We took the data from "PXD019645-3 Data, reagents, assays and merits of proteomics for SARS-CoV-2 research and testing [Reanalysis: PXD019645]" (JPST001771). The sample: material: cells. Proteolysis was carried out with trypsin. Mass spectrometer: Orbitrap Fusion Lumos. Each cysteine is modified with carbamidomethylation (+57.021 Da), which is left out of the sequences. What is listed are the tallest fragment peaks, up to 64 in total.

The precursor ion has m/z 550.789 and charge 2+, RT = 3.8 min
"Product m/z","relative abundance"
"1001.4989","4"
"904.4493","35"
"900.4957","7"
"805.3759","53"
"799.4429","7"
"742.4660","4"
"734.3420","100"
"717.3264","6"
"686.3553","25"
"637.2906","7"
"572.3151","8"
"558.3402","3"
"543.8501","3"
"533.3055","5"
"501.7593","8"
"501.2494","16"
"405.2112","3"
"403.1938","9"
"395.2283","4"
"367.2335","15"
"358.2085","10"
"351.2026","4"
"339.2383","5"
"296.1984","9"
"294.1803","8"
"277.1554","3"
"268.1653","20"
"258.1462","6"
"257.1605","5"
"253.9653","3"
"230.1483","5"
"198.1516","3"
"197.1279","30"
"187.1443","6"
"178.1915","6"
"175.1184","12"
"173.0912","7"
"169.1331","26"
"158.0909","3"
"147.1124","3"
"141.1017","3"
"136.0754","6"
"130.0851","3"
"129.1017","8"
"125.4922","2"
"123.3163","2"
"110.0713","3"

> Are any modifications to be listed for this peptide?
No modification to report.

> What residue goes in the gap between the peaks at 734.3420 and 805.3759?
Here the gap is 71.0339, a match for alanine (A) with its residue mass of 71.0371.

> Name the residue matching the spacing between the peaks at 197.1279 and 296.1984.
A residue mass of 99.0684, that of valine (V), matches the observed gap of 99.0705.

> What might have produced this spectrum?
VPVAPSSSSGGR
Assignment confidence: 0.99

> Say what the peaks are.
734.34 y8 | 805.38 y9 | 904.45 y10 | 197.13 b2 | 169.13 a2 | 268.17 int PVA | 501.25 y11^2 | 367.23 b4 | 175.12 y1 | 296.20 b3 | 403.19 y9^2 | 637.29 y7 | 339.24 a4 | 533.31 b6-18 | 1001.50 y11 | 158.09 y1-17

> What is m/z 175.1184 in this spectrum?
The signal at m/z 175.1184 corresponds to y1, namely the last residue (R), charge 1+.

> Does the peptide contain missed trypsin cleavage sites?
No site was missed.

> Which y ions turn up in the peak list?
y1, y7, y8, y9, y10 and y11.

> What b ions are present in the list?
b2, b3 and b4.